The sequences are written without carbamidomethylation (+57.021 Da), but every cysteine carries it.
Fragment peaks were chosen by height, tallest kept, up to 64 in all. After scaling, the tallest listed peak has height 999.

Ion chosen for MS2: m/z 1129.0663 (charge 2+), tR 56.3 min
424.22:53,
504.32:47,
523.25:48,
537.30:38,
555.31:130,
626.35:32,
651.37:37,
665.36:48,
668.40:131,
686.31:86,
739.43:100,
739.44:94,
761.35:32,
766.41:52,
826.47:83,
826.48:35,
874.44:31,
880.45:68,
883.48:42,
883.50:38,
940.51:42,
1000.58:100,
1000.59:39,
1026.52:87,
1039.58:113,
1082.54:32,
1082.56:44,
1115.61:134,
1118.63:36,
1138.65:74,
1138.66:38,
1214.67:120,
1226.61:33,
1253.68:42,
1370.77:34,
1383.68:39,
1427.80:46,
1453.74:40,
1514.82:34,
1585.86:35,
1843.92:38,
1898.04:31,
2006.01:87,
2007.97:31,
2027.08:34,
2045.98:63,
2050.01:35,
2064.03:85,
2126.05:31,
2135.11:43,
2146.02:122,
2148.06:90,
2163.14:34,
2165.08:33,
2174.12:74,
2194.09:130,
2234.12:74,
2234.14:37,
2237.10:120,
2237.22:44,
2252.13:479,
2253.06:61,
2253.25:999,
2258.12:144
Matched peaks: y3 +YNK = 424.22, y4 +I = 537.30, y5 +Q = 665.36, y6 +T = 766.41, y7 +N = 880.45, y11 = 1383.68, b7 = 761.35, b8 +I = 874.44
Candidate: FLAADENIQDIFNTQIYNK (0.90)
Intensity explained: 7% | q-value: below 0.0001 | Protein match: Teneurin-like YD-shell domain-containing protein (D1632_10710, A0A3M7LBY0) | Position in protein: 1182-1200 | Taxon: Chryseobacterium nematophagum | Measured neutral mass: 2256.118 Da | Residues the ladder does not order: F1-N7, Q9-F12, Y17-K19

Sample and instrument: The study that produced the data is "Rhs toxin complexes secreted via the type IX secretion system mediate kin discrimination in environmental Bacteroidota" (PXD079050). organism=Chryseobacterium nematophagum. Protein digestion was performed with trypsin. Tandem mass spectra were obtained on timsTOF HT.